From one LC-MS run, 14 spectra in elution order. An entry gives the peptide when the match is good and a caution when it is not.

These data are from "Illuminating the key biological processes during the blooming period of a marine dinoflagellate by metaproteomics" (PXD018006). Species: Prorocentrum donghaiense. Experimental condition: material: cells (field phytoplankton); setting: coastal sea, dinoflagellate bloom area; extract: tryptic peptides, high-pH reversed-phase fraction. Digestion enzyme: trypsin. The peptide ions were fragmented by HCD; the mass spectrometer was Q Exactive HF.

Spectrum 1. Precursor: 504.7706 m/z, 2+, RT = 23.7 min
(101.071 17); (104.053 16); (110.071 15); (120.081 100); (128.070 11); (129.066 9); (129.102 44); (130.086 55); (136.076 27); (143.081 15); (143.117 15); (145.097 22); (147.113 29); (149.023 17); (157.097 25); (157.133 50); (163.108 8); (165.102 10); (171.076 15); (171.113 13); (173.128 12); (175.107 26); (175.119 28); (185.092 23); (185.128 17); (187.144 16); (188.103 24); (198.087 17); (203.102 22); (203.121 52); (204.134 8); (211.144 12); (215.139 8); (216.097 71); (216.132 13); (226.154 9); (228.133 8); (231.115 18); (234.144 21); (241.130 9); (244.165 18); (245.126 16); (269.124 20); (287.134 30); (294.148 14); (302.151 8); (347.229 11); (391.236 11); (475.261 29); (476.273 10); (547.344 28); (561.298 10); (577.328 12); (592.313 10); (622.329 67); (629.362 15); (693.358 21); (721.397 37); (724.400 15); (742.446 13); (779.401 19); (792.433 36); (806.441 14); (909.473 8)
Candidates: {"NTAVFGGVSR as its M+1 isotope": "firm"}
Formula: C43H70N14O14; Share of listed intensity explained: 34%; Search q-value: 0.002
Peak labels:
| m/z | ion |
|---|---|
| 120.081 | F immonium |
| 216.097 | b2 |
| 622.329 | y6 |
| 721.397 | y7 |
| 792.433 | y8 |
| 287.134 | b3 |
| 475.261 | y5 |
| 175.119 | y1 |
| 188.103 | a2 |
| 269.124 | b3-18 |
| 198.087 | b2-18 |
| 245.126 | y2-17 |

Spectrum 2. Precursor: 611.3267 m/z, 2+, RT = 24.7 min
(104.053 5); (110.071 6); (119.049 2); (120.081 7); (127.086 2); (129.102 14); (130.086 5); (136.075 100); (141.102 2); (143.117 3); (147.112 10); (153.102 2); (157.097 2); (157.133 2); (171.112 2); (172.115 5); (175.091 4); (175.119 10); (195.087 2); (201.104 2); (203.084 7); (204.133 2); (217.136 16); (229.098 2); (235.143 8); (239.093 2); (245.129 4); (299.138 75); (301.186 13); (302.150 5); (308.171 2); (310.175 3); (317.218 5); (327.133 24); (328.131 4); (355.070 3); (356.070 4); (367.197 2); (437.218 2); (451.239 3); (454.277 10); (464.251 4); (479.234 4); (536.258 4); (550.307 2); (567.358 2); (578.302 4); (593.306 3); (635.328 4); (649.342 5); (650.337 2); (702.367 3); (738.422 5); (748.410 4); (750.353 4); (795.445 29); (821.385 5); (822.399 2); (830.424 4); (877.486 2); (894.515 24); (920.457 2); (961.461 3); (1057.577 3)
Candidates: {"YYVGGNLHGIK as its M+1 isotope": "firm"}
Formula: C57H85N15O15; Share of listed intensity explained: 64%; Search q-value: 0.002
Peak labels:
| m/z | ion |
|---|---|
| 136.075 | Y immonium |
| 299.138 | a2 |
| 795.445 | y8 |
| 894.515 | y9 |
| 327.133 | b2 |
| 129.102 | y1-18 |
| 454.277 | y4 |
| 147.112 | y1 |
| 110.071 | H immonium |
| 738.422 | y7 |
| 130.086 | y1-17 |
| 317.218 | y3 |
| 1057.577 | y10 |
| 143.117 | int(GI-28) |
| 308.171 | int(LHG) |
| 157.097 | int(VG) |
| 171.112 | int(GI) |
| 567.358 | y5 |
| 195.087 | int(HG) |
| 877.486 | y9-17 |

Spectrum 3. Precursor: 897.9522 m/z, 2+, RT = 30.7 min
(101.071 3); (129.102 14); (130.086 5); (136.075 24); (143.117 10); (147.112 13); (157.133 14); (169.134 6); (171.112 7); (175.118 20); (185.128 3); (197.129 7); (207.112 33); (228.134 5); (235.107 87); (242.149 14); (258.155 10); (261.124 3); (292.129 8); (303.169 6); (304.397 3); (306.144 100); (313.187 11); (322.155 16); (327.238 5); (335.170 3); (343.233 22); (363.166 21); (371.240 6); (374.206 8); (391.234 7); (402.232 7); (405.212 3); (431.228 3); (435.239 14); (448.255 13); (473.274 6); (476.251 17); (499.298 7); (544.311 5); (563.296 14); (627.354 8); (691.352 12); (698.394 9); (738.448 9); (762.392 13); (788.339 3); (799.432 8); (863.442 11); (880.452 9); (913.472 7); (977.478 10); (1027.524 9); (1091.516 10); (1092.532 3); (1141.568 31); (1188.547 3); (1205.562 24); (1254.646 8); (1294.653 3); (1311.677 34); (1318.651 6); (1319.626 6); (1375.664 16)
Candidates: {"AYAIGINNNTAQQIM(+15.99)R as its M+1 isotope": "firm"}
Formula: C75H124N24O25S; Share of listed intensity explained: 75%; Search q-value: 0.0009
Peak labels:
| m/z | ion |
|---|---|
| 306.144 | b3 |
| 235.107 | b2 |
| 1311.677 | y12-64 |
| 207.112 | a2 |
| 1141.568 | y10-64 |
| 136.075 | Y immonium |
| 1205.562 | y10 |
| 175.118 | y1 |
| 476.251 | b5 |
| 1375.664 | y12 |
| 322.155 | y2 |
| 242.149 | int(QI) |
| 435.239 | y3 |
| 157.133 | int(AI-28) |
| 563.296 | y4 |
| 448.255 | a5 |
| 762.392 | y6 |
| 691.352 | y5 |
| 863.442 | y7 |
| 1091.516 | y9 |
| 258.155 | y2-64 |
| 977.478 | y8 |
| 143.117 | int(IG-28) |
| 698.394 | y6-64 |
| 1027.524 | y9-64 |
| 627.354 | y5-64 |
| 1254.646 | y11-64 |
| 499.298 | y4-64 |
| 171.112 | int(IG) |
| 371.240 | y3-64 |
| 1318.651 | y11 |
| 228.134 | int(IN) |
| 1188.547 | y10-17 |
| 185.128 | int(AI) |
| 405.212 | int(YAIG) |
| 101.071 | Q immonium |
| 261.124 | int(IM(+15.99)) |

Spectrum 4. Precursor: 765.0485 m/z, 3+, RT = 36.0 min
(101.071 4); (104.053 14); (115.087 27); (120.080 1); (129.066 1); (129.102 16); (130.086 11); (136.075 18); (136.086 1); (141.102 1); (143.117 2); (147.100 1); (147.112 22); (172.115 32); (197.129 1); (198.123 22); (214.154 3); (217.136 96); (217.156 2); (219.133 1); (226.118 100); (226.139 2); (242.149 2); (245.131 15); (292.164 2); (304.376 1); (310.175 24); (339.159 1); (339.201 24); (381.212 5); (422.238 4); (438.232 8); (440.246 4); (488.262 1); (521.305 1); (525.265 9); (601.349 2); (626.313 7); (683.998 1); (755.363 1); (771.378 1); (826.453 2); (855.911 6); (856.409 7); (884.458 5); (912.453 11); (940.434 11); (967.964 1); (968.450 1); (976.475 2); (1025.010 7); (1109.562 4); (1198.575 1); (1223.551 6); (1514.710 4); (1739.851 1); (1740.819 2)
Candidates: {"MIP(+15.99)ELTVIRPADANETSGAYK as its M+1 isotope": "fair", "M(+15.99)IPELTVIRPADANETSGAYK as its M+1 isotope": "speculative"}
Peak labels, taking the likeliest candidate:
| m/z | ion |
|---|---|
| 217.136 | a2 |
| 310.175 | y2 |
| 147.112 | y1 |
| 136.075 | Y immonium |
| 129.102 | y1-18 |
| 245.131 | b2 |
| 104.053 | M immonium |
| 940.434 | y9 |
| 130.086 | y1-17 |
| 525.265 | y5 |
| 438.232 | y4 |
| 626.313 | y6 |
| 1223.551 | y12 |
| 381.212 | y3 |
| 101.071 | int(GA-28) |
| 292.164 | y2-18 |
| 129.066 | int(GA) |

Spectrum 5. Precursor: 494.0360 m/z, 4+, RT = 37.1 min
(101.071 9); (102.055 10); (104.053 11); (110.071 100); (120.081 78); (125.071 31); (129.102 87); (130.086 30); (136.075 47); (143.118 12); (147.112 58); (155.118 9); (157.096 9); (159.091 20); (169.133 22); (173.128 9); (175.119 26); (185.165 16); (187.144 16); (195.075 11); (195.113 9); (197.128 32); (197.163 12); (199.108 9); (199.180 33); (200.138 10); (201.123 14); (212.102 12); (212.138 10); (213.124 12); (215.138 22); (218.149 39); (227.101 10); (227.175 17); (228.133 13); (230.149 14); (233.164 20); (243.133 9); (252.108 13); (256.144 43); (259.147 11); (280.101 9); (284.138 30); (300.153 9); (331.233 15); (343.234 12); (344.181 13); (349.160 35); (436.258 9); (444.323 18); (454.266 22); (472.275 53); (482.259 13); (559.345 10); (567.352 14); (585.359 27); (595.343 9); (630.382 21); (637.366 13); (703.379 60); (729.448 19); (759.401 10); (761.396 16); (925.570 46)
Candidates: {"KTLEINPNHPVVADLLAK as its M+1 isotope": "firm"}
Formula: C89H150N24O26; Share of listed intensity explained: 49%; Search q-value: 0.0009
Peak labels:
| m/z | ion |
|---|---|
| 110.071 | H immonium |
| 129.102 | y1-18 |
| 147.112 | y1 |
| 472.275 | b4 |
| 925.570 | y9 |
| 218.149 | y2 |
| 349.160 | int(PNH) |
| 130.086 | y1-17 |
| 585.359 | b5 |
| 454.266 | b4-18 |
| 630.382 | y6 |
| 729.448 | y7 |
| 331.233 | y3 |
| 201.123 | y2-17 |
| 567.352 | b5-18 |
| 230.149 | b2 |
| 344.181 | int(TLE) |
| 637.366 | y12^2+ |
| 482.259 | int(PVVAD) |
| 213.124 | b2-17 |
| 343.234 | b3 |
| 212.138 | b2-18 |
| 559.345 | y5 |
| 200.138 | y2-18 |
| 102.055 | E immonium |
| 300.153 | int(ADL) |
| 595.343 | int(PVVADL) |

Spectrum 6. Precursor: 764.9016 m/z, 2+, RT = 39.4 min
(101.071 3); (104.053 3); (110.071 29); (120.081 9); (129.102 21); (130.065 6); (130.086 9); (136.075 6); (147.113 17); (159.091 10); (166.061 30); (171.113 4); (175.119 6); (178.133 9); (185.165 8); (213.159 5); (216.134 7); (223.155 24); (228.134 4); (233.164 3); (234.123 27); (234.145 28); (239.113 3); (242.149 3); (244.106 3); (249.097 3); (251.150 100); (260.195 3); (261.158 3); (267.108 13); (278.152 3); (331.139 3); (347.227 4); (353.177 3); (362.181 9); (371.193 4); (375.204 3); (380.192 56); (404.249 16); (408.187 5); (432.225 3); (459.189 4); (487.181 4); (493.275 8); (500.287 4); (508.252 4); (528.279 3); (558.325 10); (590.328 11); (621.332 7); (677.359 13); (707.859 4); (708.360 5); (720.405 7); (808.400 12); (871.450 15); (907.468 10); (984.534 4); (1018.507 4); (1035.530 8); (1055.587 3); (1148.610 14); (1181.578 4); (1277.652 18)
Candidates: {"LHELQVMSWGISK as its M+1 isotope": "firm"}
Formula: C69H110N18O19S; Share of listed intensity explained: 74%; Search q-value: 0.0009
Peak labels:
| m/z | ion |
|---|---|
| 251.150 | b2 |
| 380.192 | b3 |
| 110.071 | H immonium |
| 234.145 | y2 |
| 223.155 | a2 |
| 129.102 | y1-18 |
| 1277.652 | y11 |
| 147.113 | y1 |
| 404.249 | y4 |
| 1148.610 | y10 |
| 267.108 | int(HE) |
| 677.359 | y6 |
| 808.400 | y7 |
| 590.328 | y5 |
| 159.091 | W immonium |
| 907.468 | y8 |
| 362.181 | b3-18 |
| 130.086 | y1-17 |
| 493.275 | b4 |
| 1035.530 | y9 |
| 720.405 | b6 |
| 216.134 | y2-18 |
| 621.332 | b5 |
| 708.360 | y12^2+ isotope |
| 707.859 | y12^2+ |
| 171.113 | int(GI) |
| 371.193 | int(ELQ) |
| 347.227 | y3 |
| 1018.507 | y9-17 |
| 1181.578 | b10 |
| 508.252 | int(HELQ) |
| 228.134 | int(QV) |
| 244.106 | int(WG) |
| 104.053 | M immonium |
| 239.113 | int(HE-28) |
| 101.071 | Q immonium |
| 242.149 | int(LQ) |
| 249.097 | int(HE-18) |
| 331.139 | int(SWG) |

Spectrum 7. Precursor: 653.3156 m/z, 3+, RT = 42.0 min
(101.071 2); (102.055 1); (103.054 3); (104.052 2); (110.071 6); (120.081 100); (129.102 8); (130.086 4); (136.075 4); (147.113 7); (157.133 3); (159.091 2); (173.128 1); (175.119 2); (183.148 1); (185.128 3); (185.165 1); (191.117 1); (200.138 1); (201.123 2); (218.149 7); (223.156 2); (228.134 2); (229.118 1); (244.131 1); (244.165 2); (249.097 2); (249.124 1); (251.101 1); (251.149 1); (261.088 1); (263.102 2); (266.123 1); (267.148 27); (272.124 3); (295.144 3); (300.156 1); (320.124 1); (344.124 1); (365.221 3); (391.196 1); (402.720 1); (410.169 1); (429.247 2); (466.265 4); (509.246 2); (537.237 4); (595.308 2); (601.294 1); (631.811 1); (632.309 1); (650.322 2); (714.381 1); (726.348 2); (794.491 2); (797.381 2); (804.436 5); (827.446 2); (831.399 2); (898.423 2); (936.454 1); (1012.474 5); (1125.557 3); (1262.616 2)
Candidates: {"FFDGVQHINTAMETFAK as its M+2 isotope": "firm"}
Formula: C89H130N22O26S; Share of listed intensity explained: 79%; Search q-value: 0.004
Peak labels:
| m/z | ion |
|---|---|
| 120.081 | F immonium |
| 267.148 | a2 |
| 129.102 | y1-18 |
| 147.113 | y1 |
| 218.149 | y2 |
| 110.071 | H immonium |
| 1012.474 | y9 |
| 466.265 | y4 |
| 130.086 | y1-17 |
| 295.144 | b2 |
| 365.221 | y3 |
| 1125.557 | y10 |
| 272.124 | int(DGV) |
| 797.381 | y7 |
| 101.071 | Q immonium |
| 201.123 | y2-17 |
| 831.399 | y15^2+ |
| 898.423 | y8 |
| 726.348 | y6 |
| 1262.616 | y11 |
| 595.308 | y5 |
| 104.052 | M immonium |
| 228.134 | int(VQ) |
| 223.156 | int(HI-28) |
| 263.102 | int(FD) |
| 320.124 | int(FDG) |
| 251.149 | int(HI) |
| 200.138 | y2-18 |
| 410.169 | b3 |
| 102.055 | E immonium |
| 261.088 | int(ME) |
| 632.309 | y11^2+ isotope |
| 266.123 | int(QH) |
| 631.811 | y11^2+ |
| 249.124 | int(TF) |

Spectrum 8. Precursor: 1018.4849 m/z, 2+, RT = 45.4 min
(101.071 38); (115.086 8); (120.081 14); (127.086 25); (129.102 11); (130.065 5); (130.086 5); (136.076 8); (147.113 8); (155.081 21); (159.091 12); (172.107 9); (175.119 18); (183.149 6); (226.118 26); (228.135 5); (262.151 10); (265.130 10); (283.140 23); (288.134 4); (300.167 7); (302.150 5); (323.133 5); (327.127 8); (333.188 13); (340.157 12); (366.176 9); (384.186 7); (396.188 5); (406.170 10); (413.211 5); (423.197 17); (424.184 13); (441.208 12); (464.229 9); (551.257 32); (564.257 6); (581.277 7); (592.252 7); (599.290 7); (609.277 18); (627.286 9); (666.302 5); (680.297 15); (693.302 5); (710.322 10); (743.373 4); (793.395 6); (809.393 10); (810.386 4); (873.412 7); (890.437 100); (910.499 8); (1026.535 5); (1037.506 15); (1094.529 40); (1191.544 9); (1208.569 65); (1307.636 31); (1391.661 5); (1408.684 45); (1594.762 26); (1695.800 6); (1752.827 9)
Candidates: {"GPQGTWTVNGFPIESMASR as its M+1 isotope": "firm"}
Formula: C89H135N25O28S; Share of listed intensity explained: 83%; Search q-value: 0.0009
Peak labels:
| m/z | ion |
|---|---|
| 890.437 | y8 |
| 1208.569 | y11 |
| 1408.684 | y13 |
| 1094.529 | y10 |
| 101.071 | Q immonium |
| 551.257 | y5 |
| 1307.636 | y12 |
| 226.118 | int(PQ) |
| 1594.762 | y14 |
| 127.086 | a2 |
| 283.140 | b3 |
| 155.081 | b2 |
| 609.277 | b6-18 |
| 175.119 | y1 |
| 423.197 | b5-18 |
| 1037.506 | y9 |
| 680.297 | y6 |
| 120.081 | F immonium |
| 333.188 | y3 |
| 424.184 | b5-17 |
| 340.157 | b4 |
| 159.091 | W immonium |
| 441.208 | b5 |
| 262.151 | y2 |
| 710.322 | b7-18 |
| 265.130 | b3-18 |
| 809.393 | b8-18 |
| 627.286 | b6 |
| 1752.827 | y16 |
| 464.229 | y4 |
| 1191.544 | y11-17 |
| 599.290 | a6 |
| 873.412 | y8-17 |
| 384.186 | int(PQGT) |
| 1695.800 | y15 |
| 413.211 | a5 |
| 1391.661 | y13-17 |
| 302.150 | int(GFP) |
| 323.133 | b4-17 |
| 288.134 | int(TW) |

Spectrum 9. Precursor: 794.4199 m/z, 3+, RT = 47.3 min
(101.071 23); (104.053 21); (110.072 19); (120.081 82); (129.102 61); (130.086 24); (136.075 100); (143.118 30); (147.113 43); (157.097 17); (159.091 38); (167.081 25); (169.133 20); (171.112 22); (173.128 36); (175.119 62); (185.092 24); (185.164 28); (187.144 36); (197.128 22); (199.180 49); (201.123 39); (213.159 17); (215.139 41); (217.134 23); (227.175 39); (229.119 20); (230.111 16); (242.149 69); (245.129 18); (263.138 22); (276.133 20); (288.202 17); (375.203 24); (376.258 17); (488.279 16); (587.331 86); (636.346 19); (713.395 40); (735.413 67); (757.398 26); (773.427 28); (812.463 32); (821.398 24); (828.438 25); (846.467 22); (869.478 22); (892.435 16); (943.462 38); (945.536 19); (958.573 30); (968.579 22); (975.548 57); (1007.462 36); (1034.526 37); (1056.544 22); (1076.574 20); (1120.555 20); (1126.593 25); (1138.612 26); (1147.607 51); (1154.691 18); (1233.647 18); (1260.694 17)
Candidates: {"GITNLHVPSDIIIDASM(+15.99)PAMIR as its M+1 isotope": "firm"}
Formula: C103H174N28O32S2; Share of listed intensity explained: 32%; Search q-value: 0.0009
Peak labels:
| m/z | ion |
|---|---|
| 587.331 | y5 |
| 735.413 | b7 |
| 175.119 | y1 |
| 1147.607 | b11 |
| 943.462 | y9-64 |
| 1034.526 | b10 |
| 1007.462 | y9 |
| 143.118 | a2 |
| 757.398 | y7-64 |
| 828.438 | y8-64 |
| 821.398 | y7 |
| 1056.544 | y10-64 |
| 171.112 | b2 |
| 104.053 | M immonium |
| 1120.555 | y10 |
| 636.346 | b6 |
| 110.072 | H immonium |
| 1260.694 | b12 |
| 288.202 | y2 |
| 892.435 | y8 |

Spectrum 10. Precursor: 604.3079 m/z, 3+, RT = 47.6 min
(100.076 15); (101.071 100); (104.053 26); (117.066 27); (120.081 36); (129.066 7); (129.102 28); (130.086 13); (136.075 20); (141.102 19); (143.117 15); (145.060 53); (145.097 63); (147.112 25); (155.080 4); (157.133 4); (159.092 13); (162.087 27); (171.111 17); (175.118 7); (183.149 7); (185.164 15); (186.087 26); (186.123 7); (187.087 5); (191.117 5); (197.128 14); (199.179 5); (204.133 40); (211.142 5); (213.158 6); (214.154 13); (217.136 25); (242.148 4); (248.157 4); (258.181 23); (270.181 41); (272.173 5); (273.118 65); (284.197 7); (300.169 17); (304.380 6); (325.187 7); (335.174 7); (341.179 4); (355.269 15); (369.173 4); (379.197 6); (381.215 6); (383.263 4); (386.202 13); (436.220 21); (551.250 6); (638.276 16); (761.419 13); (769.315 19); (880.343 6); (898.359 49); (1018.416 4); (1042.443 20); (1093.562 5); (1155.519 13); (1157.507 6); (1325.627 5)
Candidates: {"SGQIVGILKEM(+15.99)SDTMGK as its M+1 isotope": "firm"}
Formula: C75H132N20O27S2; Share of listed intensity explained: 50%; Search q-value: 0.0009
Peak labels:
| m/z | ion |
|---|---|
| 101.071 | Q immonium |
| 273.118 | b3 |
| 145.060 | b2 |
| 270.181 | int(IVG) |
| 204.133 | y2 |
| 129.102 | y1-18 |
| 117.066 | a2 |
| 104.053 | M immonium |
| 147.112 | y1 |
| 436.220 | y4 |
| 1042.443 | y9 |
| 638.276 | y6 |
| 355.269 | int(ILK) |
| 130.086 | y1-17 |
| 386.202 | b4 |
| 1155.519 | y10 |
| 284.197 | int(GIL) |
| 335.174 | y3 |
| 186.123 | y2-18 |
| 551.250 | y5 |
| 1325.627 | y12 |
| 369.173 | b4-17 |
| 383.263 | int(IVGI) |

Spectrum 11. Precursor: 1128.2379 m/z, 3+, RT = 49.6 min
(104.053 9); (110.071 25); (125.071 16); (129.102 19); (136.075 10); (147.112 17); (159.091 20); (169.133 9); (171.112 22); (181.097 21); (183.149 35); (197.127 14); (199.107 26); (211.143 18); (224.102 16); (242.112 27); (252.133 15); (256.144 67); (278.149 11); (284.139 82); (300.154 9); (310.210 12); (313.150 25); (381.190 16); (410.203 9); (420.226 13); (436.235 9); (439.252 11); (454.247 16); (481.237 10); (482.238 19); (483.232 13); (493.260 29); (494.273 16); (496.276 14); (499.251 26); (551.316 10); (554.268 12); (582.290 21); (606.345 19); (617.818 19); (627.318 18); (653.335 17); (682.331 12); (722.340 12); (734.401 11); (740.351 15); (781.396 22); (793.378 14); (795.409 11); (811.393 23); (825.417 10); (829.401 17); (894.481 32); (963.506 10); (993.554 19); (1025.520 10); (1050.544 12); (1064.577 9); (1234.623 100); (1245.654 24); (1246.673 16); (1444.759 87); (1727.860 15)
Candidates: {"ASTAPTASAAPVIEGMPTPWPLPSSTQQLGSTTK as its M+2 isotope": "good"}
Formula: C148H238N38O50S; Share of listed intensity explained: 49%; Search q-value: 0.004
Peak labels:
| m/z | ion |
|---|---|
| 1234.623 | y12 |
| 1444.759 | y14 |
| 493.260 | y5 |
| 242.112 | b3-18 |
| 499.251 | int(PTASAA) |
| 313.150 | b4-18 |
| 811.393 | b10-18 |
| 582.290 | b7-18 |
| 159.091 | W immonium |
| 482.238 | int(PTPW) |
| 129.102 | y1-18 |
| 617.818 | y12^2+ |
| 606.345 | y6 |
| 627.318 | int(PVIEGM) |
| 829.401 | b10 |
| 147.112 | y1 |
| 494.273 | int(PWPL) |
| 381.190 | int(PWP) |
| 740.351 | b9-18 |
| 496.276 | int(PVIEG) |
| 1050.544 | y10 |
| 310.210 | int(PVI) |
| 734.401 | y7 |
| 439.252 | int(PVIE) |
| 963.506 | y9 |
| 1025.520 | b12 |
| 300.154 | int(IEG) |
| 436.235 | y4 |
| 410.203 | b5-18 |
| 104.053 | M immonium |

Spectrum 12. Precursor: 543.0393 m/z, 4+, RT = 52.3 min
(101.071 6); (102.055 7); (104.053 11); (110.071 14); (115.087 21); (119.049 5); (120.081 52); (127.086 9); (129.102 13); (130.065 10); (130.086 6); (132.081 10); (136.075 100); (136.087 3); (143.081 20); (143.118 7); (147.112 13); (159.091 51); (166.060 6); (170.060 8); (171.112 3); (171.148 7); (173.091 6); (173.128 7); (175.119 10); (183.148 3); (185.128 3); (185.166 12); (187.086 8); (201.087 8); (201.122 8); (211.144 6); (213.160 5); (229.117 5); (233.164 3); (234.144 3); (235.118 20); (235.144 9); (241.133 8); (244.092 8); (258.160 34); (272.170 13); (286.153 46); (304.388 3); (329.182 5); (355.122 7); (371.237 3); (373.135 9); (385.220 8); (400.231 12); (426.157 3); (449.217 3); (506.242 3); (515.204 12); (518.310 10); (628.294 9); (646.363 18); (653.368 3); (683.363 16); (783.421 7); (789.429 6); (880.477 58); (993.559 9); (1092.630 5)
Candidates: {"AAEGADIYVWVLPHQFVPR as its M+1 isotope": "firm"}
Formula: C103H150N26O26; Share of listed intensity explained: 74%; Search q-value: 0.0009
Peak labels:
| m/z | ion |
|---|---|
| 136.075 | Y immonium |
| 880.477 | y7 |
| 120.081 | F immonium |
| 159.091 | W immonium |
| 286.153 | int(VW) |
| 258.160 | int(VW-28) |
| 115.087 | a2 |
| 143.081 | b2 |
| 235.118 | int(PH) |
| 646.363 | y5 |
| 110.071 | H immonium |
| 272.170 | y2 |
| 515.204 | b6 |
| 185.166 | int(VL-28) |
| 175.119 | y1 |
| 518.310 | y4 |
| 993.559 | y8 |
| 628.294 | b7 |
| 373.135 | int(EGAD) |
| 201.122 | int(DI-28) |
| 385.220 | int(VWV) |
| 244.092 | int(GAD) |
| 201.087 | int(AE) |
| 102.055 | E immonium |
| 783.421 | y6 |
| 101.071 | Q immonium |
| 173.091 | int(AE-28) |
| 211.144 | int(LP) |
| 1092.630 | y9 |
| 229.117 | int(DI) |
| 213.160 | int(VL) |
| 371.237 | y3 |
| 449.217 | int(YVW) |
| 183.148 | int(LP-28) |

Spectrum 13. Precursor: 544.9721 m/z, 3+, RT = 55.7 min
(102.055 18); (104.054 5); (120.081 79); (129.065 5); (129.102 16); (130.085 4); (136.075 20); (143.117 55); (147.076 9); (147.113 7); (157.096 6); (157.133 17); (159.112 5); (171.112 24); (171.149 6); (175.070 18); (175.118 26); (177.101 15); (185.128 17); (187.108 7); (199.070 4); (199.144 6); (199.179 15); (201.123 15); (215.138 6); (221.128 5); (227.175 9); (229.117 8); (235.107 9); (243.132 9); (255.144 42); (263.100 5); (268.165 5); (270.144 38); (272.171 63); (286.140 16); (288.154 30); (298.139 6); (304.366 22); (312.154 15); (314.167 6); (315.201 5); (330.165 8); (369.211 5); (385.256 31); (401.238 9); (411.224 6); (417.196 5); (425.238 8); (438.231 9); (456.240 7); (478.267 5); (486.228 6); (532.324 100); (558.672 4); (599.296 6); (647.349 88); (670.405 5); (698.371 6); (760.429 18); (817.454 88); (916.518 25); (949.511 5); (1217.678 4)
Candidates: {"SSLIESVVGLDFLPR as its M+1 isotope": "firm"}
Formula: C74H122N18O23; Share of listed intensity explained: 82%; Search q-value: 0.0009
Peak labels:
| m/z | ion |
|---|---|
| 532.324 | y4 |
| 647.349 | y5 |
| 817.454 | y7 |
| 120.081 | F immonium |
| 272.171 | y2 |
| 143.117 | int(GL-28) |
| 255.144 | y2-17 |
| 270.144 | b3-18 |
| 385.256 | y3 |
| 288.154 | b3 |
| 175.118 | y1 |
| 916.518 | y8 |
| 171.112 | int(GL) |
| 175.070 | b2 |
| 102.055 | E immonium |
| 760.429 | y6 |
| 129.102 | int(VG-28) |
| 286.140 | int(GLD) |
| 201.123 | int(SL) |
| 199.179 | int(LI-28) |
| 312.154 | int(IES-18) |
| 235.107 | int(DF-28) |
| 401.238 | b4 |
| 243.132 | int(IE) |
| 147.076 | a2 |
| 227.175 | int(LI) |
| 330.165 | int(IES) |
| 229.117 | int(LD) |
| 187.108 | int(SV) |
| 698.371 | b7-18 |
| 171.149 | int(VV-28) |
| 215.138 | int(IE-28) |
| 599.296 | b6-18 |
| 157.096 | int(VG) |
| 199.144 | int(VV) |
| 159.112 | int(SV-28) |
| 263.100 | int(DF) |

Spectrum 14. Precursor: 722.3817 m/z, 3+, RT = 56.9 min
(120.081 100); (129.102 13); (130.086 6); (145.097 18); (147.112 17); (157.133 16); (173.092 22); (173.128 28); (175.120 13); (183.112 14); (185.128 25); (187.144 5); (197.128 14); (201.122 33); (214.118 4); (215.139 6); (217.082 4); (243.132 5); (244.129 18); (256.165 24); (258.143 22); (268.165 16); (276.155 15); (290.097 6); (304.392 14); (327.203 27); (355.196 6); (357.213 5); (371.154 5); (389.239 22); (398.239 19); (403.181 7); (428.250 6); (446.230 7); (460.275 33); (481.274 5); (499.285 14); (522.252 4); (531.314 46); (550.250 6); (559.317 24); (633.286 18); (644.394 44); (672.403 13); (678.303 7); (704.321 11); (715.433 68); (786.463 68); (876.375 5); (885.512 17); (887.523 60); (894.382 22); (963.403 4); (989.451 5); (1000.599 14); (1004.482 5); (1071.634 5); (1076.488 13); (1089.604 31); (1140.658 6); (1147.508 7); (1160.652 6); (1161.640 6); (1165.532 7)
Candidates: {"DPASYVASNVAGFVNILEAAR as its M+1 isotope": "fair", "DPASYVASN(+0.98)VAGFVNILEAAR": "speculative"}
Peak labels, taking the likeliest candidate:
| m/z | ion |
|---|---|
| 120.081 | F immonium |
| 1089.604 | y10 |
| 327.203 | int(VNI) |
| 559.317 | y5 |
| 258.143 | int(VAS) |
| 633.286 | b6 |
| 885.512 | y8 |
| 175.120 | y1 |
| 672.403 | y6 |
| 704.321 | b7 |
| 446.230 | y4 |
| 1160.652 | y11 |
| 371.154 | b4 |